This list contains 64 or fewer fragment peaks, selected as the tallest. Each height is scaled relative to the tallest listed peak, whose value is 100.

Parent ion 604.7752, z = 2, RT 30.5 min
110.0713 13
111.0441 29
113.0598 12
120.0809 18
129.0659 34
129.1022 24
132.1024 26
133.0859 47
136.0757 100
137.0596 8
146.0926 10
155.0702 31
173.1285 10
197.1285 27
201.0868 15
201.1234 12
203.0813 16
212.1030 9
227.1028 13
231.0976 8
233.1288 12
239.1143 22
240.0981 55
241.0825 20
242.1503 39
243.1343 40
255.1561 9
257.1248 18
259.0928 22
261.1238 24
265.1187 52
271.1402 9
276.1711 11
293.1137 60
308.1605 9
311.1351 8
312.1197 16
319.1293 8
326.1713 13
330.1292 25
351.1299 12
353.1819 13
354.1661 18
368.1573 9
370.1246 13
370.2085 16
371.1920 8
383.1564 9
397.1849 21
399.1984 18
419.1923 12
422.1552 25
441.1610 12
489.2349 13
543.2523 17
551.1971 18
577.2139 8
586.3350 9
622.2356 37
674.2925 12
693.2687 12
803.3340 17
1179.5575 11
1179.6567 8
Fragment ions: y1 +L at 132.1024, b2 +YE at 293.1137, b3 +E at 422.1552, b4 +E at 551.1971, b5 +A at 622.2356, b6 +A at 693.2687, y2-H2O at 242.1503, y2-NH3 at 243.1343, y3-H2O at 370.2085, y3-NH3 at 371.1920, a2 at 265.1187, int AAQ at 271.1402, int EEA-H2O at 312.1197, int EEA at 330.1292, int AAQQ at 399.1984, imm. Y at 136.0757
Assignment: YEEEAAQQQL (prob. 99%)
Elemental formula: C51H77N13O21; Error: +0.1 ppm; Share of listed intensity explained: 39%; Bond coverage: 6 of 9; Protein: 3'-5' exoribonuclease HELZ2 (HELZ2, Q9BYK8); Location: 598-607; Species: Homo sapiens; Measured neutral mass: 1207.536 Da; Order not shown by the fragments: Y1-E2

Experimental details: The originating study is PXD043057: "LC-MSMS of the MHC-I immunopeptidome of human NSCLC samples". The specimen is from Homo sapiens. Experimental condition: material: lung tumor tissue; clinical group: non-small cell lung carcinoma; extract: MHC class I immunoprecipitation (W6/32), eluted peptides. No protease was added before measurement. The instrument in this experiment was orbitrap.